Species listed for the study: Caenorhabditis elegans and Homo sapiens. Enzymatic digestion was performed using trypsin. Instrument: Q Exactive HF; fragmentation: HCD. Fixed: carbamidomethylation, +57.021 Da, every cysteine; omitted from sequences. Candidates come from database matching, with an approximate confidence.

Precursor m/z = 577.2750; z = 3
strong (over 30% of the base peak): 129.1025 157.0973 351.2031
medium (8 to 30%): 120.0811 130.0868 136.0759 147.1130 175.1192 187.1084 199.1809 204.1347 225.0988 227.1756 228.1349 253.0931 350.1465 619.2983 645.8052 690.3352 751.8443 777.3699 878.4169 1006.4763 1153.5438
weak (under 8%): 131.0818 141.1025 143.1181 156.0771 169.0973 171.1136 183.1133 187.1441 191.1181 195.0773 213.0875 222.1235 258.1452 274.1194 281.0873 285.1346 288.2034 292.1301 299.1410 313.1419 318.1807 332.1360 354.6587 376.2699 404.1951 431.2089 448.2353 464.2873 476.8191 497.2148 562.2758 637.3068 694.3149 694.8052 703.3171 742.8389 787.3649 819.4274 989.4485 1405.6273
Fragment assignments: y1 at 175.1192, y2 at 288.2034, y3 at 448.2353, y4 at 562.2758, y5 at 619.2983, y6 at 690.3352, y7 at 777.3699, y8 at 878.4169, y9 at 1006.4763, y10 at 1153.5438, y11^2 at 645.8052, y12 at 1405.6273, y12^2 at 703.3171, y13^2 at 751.8443, y14^2 at 787.3649, b2 at 157.0973, b3 at 228.1349, y3-17 at 431.2089, y9-17 at 989.4485, y12-18^2 at 694.3149, y12-17^2 at 694.8052, y13-18^2 at 742.8389, a2 at 129.1025, internal AP-28 at 141.1025, internal VA-28 at 143.1181, internal AP at 169.0973, internal VA at 171.1136, internal PN(+0.98) at 213.0875, internal N(+0.98)H-28 at 225.0988, internal N(+0.98)H at 253.0931, internal HF at 285.1346, internal PN(+0.98)H at 350.1465, internal PN(+0.98)HF at 497.2148, imm(F) at 120.0811
Match: GVAPN(+0.98)HFQTSAGNCLR
Probability: 0.99
Modified residues: deamidation on N5
Calculated monoisotopic mass: 1728.8002 Da
Explained intensity: 69%
From protein: Small ribosomal subunit protein eS19 (rps-19, O18650)
Residues: 86-101
Species: Caenorhabditis elegans